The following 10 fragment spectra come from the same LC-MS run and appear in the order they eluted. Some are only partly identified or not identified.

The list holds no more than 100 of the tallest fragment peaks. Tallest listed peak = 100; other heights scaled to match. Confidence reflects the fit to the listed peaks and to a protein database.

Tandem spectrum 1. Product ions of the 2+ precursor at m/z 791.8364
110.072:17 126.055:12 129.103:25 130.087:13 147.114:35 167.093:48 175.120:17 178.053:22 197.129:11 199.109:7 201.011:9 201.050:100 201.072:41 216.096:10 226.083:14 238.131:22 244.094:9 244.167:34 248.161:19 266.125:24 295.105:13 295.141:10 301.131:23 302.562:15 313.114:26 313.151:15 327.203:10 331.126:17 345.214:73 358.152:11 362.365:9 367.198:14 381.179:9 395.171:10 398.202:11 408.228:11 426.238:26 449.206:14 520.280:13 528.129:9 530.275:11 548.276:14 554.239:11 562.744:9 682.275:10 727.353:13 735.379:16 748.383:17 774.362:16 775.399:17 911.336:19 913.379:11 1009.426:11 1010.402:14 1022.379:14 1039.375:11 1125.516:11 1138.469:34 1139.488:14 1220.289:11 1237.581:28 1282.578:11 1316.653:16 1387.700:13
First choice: ENSIVQNDC(cam)NTC(cam)K with an M+1 precursor, 99%
Modified residues: carbamidomethylation on C9 and carbamidomethylation on C12; Theoretical neutral mass: 1580.6559 Da; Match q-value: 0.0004
Peak labels: y1-H2O at 129.103, y1-NH3 at 130.087, y1 at 147.114, a2 at 216.096, b2-H2O at 226.083, b2 at 244.094, b3-H2O at 313.114, b3 at 331.126, y5 at 682.275, y7 at 911.336, y8-NH3 at 1022.379, y9 at 1138.469

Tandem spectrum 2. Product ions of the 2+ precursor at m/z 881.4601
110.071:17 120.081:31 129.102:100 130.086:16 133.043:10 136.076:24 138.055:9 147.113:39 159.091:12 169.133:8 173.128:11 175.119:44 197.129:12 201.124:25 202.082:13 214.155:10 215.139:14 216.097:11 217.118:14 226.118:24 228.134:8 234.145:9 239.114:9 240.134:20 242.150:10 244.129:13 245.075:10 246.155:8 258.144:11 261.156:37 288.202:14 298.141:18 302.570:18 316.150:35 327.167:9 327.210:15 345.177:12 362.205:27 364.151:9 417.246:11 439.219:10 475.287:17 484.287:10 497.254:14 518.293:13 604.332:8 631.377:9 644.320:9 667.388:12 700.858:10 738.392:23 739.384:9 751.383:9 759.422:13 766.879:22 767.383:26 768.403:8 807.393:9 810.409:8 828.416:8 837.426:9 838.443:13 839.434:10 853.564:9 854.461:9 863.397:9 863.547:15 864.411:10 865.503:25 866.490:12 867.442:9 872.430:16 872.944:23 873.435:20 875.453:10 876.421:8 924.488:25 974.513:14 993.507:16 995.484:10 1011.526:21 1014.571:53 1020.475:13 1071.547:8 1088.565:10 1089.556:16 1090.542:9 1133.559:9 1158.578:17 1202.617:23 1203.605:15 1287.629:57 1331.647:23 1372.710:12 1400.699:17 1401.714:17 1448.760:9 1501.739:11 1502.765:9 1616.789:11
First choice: (cam)-RLPQADSVSFELTNK, 45% or RLPQAD(cam)SVSFELTNK, 10%
The site of the modification is ambiguous.
Peak labels for the first candidate: Imm-F at 120.081, y1-H2O at 129.102, y1-NH3 at 130.086, y1 at 147.113, y2-NH3 at 244.129, y2 at 261.156, b2 at 327.210, y3-NH3 at 345.177, y3 at 362.205, internal SFE at 364.151, y4 at 475.287, b9-H2O++ at 497.254, y5 at 604.332, b11++ at 644.320, b12++ at 700.858, b6 at 738.392, b13++ at 751.383, y7 at 838.443, precursor-NH3++ at 872.944, b8 at 924.488, b9-H2O at 993.507, b9 at 1011.526, b10 at 1158.578, b11 at 1287.629, a12 at 1372.710, b12 at 1400.699, b12 M+1 at 1401.714, b13 at 1501.739

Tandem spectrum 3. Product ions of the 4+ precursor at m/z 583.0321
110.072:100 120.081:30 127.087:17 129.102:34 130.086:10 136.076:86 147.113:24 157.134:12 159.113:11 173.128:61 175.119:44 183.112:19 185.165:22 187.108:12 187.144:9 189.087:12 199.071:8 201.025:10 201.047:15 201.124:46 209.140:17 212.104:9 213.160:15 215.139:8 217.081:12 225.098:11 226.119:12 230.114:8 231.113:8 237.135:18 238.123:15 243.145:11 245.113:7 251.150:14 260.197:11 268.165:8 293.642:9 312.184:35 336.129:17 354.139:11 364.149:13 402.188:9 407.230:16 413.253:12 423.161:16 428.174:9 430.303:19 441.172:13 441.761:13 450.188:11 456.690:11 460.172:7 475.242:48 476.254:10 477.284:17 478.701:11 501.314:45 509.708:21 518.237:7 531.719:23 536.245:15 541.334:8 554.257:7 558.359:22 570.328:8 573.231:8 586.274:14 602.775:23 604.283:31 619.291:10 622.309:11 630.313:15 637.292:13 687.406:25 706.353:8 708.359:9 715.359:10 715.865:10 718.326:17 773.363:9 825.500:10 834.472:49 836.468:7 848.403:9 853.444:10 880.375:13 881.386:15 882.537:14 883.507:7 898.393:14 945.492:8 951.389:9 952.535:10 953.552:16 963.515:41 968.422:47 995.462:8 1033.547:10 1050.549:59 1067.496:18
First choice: ESHSLTQDLLHVSYNEYHR with an M+1 precursor, 99%
Modified residues: none; Theoretical neutral mass: 2327.0931 Da; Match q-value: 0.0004
Peak labels: Imm-H at 110.072, Imm-Y at 136.076, y1 at 175.119, a2 at 189.087, b2-H2O at 199.071, b2 at 217.081, y3++ at 238.123, y4-H2O++ at 293.642, y2 at 312.184, b3-H2O at 336.129, b3 at 354.139, y9+++ at 402.188, b4-H2O at 423.161, b4 at 441.172, y3 at 475.242, b5-H2O at 536.245, b5 at 554.257, y4-H2O at 586.274, y9++ at 602.775, y4 at 604.283, b11-H2O++ at 622.309, b6-H2O at 637.292, b13-H2O++ at 715.359, y11++ at 715.865, y5 at 718.326, y12++ at 773.363, b8-H2O at 880.375, y6 at 881.386, b8 at 898.393, y7-NH3 at 951.389, y7 at 968.422, y8 at 1067.496

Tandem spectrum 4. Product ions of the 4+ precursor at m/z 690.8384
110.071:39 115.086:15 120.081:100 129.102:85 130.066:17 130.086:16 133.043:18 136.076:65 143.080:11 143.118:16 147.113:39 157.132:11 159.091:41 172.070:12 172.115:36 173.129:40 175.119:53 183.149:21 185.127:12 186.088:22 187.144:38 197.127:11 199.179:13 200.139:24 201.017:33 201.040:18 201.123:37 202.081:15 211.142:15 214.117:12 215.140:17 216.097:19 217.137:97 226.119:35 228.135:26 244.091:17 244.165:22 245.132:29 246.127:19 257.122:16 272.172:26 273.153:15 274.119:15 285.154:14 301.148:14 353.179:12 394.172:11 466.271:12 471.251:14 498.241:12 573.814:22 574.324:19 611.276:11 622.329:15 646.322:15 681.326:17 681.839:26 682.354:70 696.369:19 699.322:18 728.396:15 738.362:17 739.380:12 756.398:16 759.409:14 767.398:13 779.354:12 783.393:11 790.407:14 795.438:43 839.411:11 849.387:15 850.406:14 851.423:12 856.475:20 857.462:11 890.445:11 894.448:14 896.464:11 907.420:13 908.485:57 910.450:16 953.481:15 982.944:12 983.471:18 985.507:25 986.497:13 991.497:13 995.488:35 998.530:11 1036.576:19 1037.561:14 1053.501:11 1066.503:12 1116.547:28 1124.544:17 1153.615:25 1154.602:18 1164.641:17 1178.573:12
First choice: MLAAGTHLGTSNVDFQMEQYVYKR with an M+1 precursor, 90%
Modified residues: none; Theoretical neutral mass: 2758.3207 Da; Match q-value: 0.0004
Peak labels: Imm-H at 110.071, Imm-F at 120.081, Imm-Y at 136.076, y1 at 175.119, a2 at 217.137, b2 at 245.132, internal SNV at 301.148, y3 at 466.271, y5 at 728.396, y6 at 856.475, b10 at 953.481, y16++ at 982.944, y7 at 985.507, y8 at 1116.547, y20-NH3++ at 1178.573

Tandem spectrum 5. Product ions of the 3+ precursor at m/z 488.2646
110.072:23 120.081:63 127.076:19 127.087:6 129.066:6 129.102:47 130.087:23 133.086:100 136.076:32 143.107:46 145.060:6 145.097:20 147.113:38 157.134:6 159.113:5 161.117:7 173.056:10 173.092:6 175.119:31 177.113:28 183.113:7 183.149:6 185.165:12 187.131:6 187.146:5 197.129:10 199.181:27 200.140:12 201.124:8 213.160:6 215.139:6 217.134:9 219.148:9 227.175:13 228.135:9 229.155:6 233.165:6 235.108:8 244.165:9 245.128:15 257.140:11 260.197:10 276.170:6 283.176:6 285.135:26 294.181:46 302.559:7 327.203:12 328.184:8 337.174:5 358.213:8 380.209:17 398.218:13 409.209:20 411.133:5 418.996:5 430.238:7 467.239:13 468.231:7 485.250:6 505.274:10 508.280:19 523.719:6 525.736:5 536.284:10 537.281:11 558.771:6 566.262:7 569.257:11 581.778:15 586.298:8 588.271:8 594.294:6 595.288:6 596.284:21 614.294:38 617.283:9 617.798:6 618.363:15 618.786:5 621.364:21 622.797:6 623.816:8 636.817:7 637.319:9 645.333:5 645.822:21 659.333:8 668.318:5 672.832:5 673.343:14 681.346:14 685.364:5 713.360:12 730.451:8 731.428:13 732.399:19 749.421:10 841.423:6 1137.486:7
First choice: HFLSEVQLVDFK with an M+1 precursor, 99%
Modified residues: none; Theoretical neutral mass: 1460.7664 Da; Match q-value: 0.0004
Peak labels: Imm-H at 110.072, Imm-F at 120.081, y1-H2O at 129.102, y1-NH3 at 130.087, y1 at 147.113, a2 at 257.140, y2-H2O at 276.170, b2 at 285.135, y2 at 294.181, b3-H2O at 380.209, b3 at 398.218, y3 at 409.209, b4-H2O at 467.239, b4 at 485.250, y4 at 508.280, a5 at 586.298, b5-H2O at 596.284, b5 at 614.294, y5 at 621.364, a6 at 685.364, b6 at 713.360, y6-NH3 at 732.399, y6 at 749.421, b7 at 841.423

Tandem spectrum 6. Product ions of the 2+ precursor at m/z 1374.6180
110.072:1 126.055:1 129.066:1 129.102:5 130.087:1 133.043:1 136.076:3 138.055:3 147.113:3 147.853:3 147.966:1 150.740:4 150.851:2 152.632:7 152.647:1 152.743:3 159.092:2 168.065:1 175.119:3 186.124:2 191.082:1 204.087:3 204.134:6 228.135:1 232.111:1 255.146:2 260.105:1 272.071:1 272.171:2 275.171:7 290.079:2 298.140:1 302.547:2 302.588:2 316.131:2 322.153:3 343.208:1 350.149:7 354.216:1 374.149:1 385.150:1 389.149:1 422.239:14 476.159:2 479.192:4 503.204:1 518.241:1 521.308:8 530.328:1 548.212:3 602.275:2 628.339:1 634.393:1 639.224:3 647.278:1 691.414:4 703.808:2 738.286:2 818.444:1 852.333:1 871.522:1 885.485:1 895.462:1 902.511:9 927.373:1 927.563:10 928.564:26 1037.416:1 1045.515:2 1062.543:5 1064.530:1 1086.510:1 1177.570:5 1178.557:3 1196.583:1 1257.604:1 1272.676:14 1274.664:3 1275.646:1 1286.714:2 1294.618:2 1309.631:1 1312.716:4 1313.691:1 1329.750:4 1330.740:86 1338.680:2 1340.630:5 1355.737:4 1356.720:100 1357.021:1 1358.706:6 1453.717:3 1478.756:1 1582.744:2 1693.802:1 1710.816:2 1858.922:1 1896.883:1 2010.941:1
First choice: YWEC(cam)VNGQQELYDC(cam)PNGLVFAGK with an M+1 precursor, 99%
Modified residues: carbamidomethylation on C4 and carbamidomethylation on C14; Theoretical neutral mass: 2746.2156 Da; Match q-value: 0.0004
Peak labels: y1-H2O at 129.102, y1-NH3 at 130.087, Imm-C(cam) at 133.043, Imm-Y at 136.076, y1 at 147.113, Imm-W at 159.092, y2-H2O at 186.124, y2 at 204.134, y3 at 275.171, a2 at 322.153, b2 at 350.149, internal C(cam)VN at 374.149, internal EC(cam)V at 389.149, y4 at 422.239, internal WEC(cam) at 476.159, b3 at 479.192, y5 at 521.308, y6 at 634.393, b4 at 639.224, y7 at 691.414, b5 at 738.286, b6 at 852.333, y9-NH3 at 885.485, y9 at 902.511, b8 at 1037.416, y10-NH3 at 1045.515, y10 at 1062.543, y11 at 1177.570, y12 at 1340.630, y13 at 1453.717, y14 at 1582.744, y15-NH3 at 1693.802, y15 at 1710.816

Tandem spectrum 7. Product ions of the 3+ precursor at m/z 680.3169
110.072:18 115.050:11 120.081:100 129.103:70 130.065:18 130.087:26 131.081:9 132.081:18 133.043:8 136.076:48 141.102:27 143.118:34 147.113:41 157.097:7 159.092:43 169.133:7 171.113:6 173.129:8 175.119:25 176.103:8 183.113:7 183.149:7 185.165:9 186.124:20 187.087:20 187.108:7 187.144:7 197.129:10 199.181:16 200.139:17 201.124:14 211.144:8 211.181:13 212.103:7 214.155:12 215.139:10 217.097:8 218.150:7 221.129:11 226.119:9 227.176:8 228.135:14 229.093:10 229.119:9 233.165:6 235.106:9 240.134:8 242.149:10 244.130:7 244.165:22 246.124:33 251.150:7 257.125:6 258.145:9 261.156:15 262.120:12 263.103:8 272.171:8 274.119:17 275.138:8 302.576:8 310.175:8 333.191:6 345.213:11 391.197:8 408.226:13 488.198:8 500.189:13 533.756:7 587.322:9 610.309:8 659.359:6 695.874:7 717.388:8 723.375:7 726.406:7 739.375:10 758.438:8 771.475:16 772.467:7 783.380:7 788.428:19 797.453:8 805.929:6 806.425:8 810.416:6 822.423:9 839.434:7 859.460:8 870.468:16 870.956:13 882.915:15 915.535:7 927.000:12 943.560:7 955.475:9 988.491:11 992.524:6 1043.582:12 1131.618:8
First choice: SWDLDRPSPWC(cam)MVFNK with an M+1 precursor, 60%
Peak labels: Imm-F at 120.081, y1-H2O at 129.103, y1-NH3 at 130.087, y2++ at 131.081, Imm-C(cam) at 133.043, y1 at 147.113, Imm-W at 159.092, y2-NH3 at 244.130, a2 at 246.124, y2 at 261.156, b2 at 274.119, y3-NH3 at 391.197, y3 at 408.226, y14++ at 882.915

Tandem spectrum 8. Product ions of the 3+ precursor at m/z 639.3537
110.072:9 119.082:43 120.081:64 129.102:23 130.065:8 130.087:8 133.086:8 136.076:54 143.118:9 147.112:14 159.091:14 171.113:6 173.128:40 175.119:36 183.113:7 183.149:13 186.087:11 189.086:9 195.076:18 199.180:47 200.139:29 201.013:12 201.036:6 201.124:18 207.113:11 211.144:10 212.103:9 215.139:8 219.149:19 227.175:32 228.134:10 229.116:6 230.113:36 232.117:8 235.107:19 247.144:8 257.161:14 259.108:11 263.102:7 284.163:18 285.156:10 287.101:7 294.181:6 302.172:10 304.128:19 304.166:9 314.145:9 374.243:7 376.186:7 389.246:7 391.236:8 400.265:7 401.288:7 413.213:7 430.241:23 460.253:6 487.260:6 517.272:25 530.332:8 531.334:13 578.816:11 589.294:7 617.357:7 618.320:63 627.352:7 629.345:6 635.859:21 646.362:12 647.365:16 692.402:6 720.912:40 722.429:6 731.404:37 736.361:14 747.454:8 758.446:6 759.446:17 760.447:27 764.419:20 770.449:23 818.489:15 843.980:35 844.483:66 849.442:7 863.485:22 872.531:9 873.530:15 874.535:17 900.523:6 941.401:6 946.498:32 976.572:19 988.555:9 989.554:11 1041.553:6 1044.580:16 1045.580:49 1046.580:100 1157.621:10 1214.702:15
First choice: QVAEKLTTVSQE(cam)EKLR, 15% or QVAEKLTTVSQEE(cam)KLR, 15%
The site of the modification is ambiguous.
Peak labels for the first candidate: y1 at 175.119, a2 at 200.139, b2 at 228.134, y6++ at 430.241, y5 at 731.404, b7 at 770.449, y7 at 946.498, y8 at 1045.580

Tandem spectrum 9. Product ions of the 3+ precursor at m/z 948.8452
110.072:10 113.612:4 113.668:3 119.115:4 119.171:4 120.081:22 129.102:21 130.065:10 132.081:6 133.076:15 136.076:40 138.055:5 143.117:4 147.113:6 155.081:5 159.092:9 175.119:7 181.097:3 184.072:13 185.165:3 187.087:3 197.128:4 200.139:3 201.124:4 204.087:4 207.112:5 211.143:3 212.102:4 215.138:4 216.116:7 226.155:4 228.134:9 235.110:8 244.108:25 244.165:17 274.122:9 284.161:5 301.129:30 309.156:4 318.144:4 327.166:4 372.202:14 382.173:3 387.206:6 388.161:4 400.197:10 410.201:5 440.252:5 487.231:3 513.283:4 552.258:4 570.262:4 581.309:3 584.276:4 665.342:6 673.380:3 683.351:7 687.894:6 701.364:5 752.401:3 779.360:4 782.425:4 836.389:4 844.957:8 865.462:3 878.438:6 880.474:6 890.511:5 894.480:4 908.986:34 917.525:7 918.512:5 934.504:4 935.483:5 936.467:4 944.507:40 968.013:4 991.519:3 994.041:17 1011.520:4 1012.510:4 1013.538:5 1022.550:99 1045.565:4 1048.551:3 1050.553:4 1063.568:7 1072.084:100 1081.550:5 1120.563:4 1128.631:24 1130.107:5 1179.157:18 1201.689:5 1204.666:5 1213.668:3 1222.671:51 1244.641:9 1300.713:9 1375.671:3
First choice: GWGVSTIVGVAGAGQEISTRPFQLVTGR with an M+1 precursor, 99%
Modified residues: none; Theoretical neutral mass: 2842.5090 Da; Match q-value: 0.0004
Peak labels: Imm-F at 120.081, Imm-W at 159.092, y1 at 175.119, internal TI-H2O at 197.128, internal IS at 201.124, internal TI at 215.138, a2 at 216.116, internal GVA at 228.134, b2 at 244.108, b3 at 301.129, a4 at 372.202, b4 at 400.197, b5 at 487.231, b6-H2O at 570.262, b7-H2O at 683.351, y12++ at 687.894, b7 at 701.364, b8-H2O at 782.425, y15++ at 844.957, y16++ at 880.474, y17++ at 908.986, y8 at 917.525, y18++ at 944.507, y19++ at 994.041, y20-H2O++ at 1013.538, y20++ at 1022.550, y21-NH3++ at 1063.568, y21++ at 1072.084, y22++ at 1128.631, y23++ at 1179.157, y24-H2O++ at 1213.668, y24++ at 1222.671, y26++ at 1300.713

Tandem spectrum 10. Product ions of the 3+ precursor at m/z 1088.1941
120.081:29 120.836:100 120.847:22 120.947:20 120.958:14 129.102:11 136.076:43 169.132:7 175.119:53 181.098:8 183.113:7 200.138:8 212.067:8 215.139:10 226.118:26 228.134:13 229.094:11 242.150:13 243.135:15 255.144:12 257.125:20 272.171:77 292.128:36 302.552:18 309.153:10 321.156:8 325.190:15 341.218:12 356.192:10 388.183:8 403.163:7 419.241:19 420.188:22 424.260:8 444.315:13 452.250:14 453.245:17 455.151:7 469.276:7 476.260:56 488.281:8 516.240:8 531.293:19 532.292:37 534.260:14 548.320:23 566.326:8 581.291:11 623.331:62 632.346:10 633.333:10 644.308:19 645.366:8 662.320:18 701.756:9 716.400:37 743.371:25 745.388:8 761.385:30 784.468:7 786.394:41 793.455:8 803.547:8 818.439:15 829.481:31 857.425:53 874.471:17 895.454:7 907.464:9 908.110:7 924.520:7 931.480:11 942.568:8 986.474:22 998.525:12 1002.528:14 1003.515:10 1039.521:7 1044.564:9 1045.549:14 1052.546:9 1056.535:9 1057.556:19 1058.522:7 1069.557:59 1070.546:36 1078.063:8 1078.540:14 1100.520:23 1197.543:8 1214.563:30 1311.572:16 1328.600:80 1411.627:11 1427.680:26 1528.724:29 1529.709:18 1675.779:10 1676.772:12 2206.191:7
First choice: ELYQQVLGALNGNGEFTVNNNEAYFGFPR with an M+1 precursor, 90%
Modified residues: none; Theoretical neutral mass: 3260.5527 Da; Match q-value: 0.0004
Peak labels: Imm-F at 120.081, Imm-Y at 136.076, y1 at 175.119, internal QV-CO at 200.138, a2 at 215.139, internal QV at 228.134, internal NN at 229.094, internal LGA at 242.150, b2 at 243.135, y2-NH3 at 255.144, internal QQ at 257.125, y2 at 272.171, internal YQ at 292.128, internal QVL at 341.218, internal QQV at 356.192, b3-H2O at 388.183, y3 at 419.241, internal YQQ at 420.188, internal QQVL at 469.276, y4 at 476.260, b4-H2O at 516.240, b4 at 534.260, y5 at 623.331, b5-H2O at 644.308, b5 at 662.320, b6-H2O at 743.371, b6 at 761.385, y6 at 786.394, y7 at 857.425, b7 at 874.471, b8 at 931.480, y8 at 986.474, b9 at 1002.528, y9 at 1100.520, y10-NH3 at 1197.543, y10 at 1214.563, y11-NH3 at 1311.572, y11 at 1328.600, y12 at 1427.680, y13 at 1528.724, y14 at 1675.779, y14 M+1 at 1676.772

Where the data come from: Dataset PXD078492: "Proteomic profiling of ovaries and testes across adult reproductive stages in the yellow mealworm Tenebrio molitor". The sample material stems from Tenebrio molitor. The study profiles the proteomes of adult yellow mealworm gonads to follow reproductive ageing. Ovaries and testes were taken from one eclosion cohort at 1, 20 and 50 days after eclosion: newly emerged adults, peak oviposition and post-peak. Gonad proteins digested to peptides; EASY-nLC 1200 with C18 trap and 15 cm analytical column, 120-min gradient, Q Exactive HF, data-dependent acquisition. Experimental condition: material: ovary; time: 1 days post-eclosion. The proteins underwent trypsin digestion. Acquired on Q Exactive HF with HCD.